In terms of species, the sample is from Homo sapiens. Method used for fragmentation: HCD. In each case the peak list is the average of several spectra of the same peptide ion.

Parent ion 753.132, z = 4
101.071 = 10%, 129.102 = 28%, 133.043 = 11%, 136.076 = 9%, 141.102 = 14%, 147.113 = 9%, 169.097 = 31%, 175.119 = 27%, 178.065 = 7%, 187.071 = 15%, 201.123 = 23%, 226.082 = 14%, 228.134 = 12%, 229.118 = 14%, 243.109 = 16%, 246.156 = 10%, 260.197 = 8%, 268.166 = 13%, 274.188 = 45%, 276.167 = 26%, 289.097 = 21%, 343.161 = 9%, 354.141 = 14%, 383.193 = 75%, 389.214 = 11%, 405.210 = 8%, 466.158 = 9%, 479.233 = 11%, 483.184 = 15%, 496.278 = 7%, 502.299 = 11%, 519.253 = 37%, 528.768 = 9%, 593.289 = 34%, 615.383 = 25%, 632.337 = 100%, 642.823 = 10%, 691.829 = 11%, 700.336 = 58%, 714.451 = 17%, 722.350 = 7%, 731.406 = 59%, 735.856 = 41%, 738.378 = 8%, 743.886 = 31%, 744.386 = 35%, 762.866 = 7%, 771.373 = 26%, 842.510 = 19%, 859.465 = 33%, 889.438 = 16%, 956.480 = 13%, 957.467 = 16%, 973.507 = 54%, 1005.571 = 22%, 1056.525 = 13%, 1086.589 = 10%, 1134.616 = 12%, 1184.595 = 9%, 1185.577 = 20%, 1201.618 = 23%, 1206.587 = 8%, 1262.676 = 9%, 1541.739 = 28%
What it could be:
- C(+57.02)QLGDRLNVEVDAAPAVDLNQVLNETR	confident, 99%
Monoisotopic mass: 3008.4985 Da; Protein match: Keratin, type I cuticular Ha3-II (KRT33B, Q14525); Location: 203-229; Species: Homo sapiens; Order taken from the database: C1-Q2, L3-N8, P15-V17
Matched peaks: 175.119 is y1, 276.167 is y2, 405.210 is y3, 519.253 is y4, 632.337 is y5, 731.406 is y6, 859.465 is y7, 973.507 is y8, 1086.589 is y9, 1201.618 is y10, 289.097 is b2, 957.467 is b8, 479.233 is b8²⁺, 1056.525 is b9, 528.768 is b9²⁺, 1185.577 is b10, 593.289 is b10²⁺, 642.823 is b11²⁺, 700.336 is b12²⁺, 735.856 is b13²⁺, 1541.739 is b14, 771.373 is b14²⁺, 956.480 is y8-NH3, 1184.595 is y10-NH3, 691.829 is b12-NH3²⁺, 762.866 is b14-NH3²⁺, 133.043 is a1, 141.102 is int. AP-CO, 169.097 is int. AP, 187.071 is int. DA, 201.123 is int. VE-CO, 228.134 is int. LN, 229.118 is int. VE, 243.109 is int. NQ, 268.166 is int. PAV, 343.161 is int. NVE, 383.193 is int. PAVD, 496.278 is int. PAVDL, 101.071 is Q immonium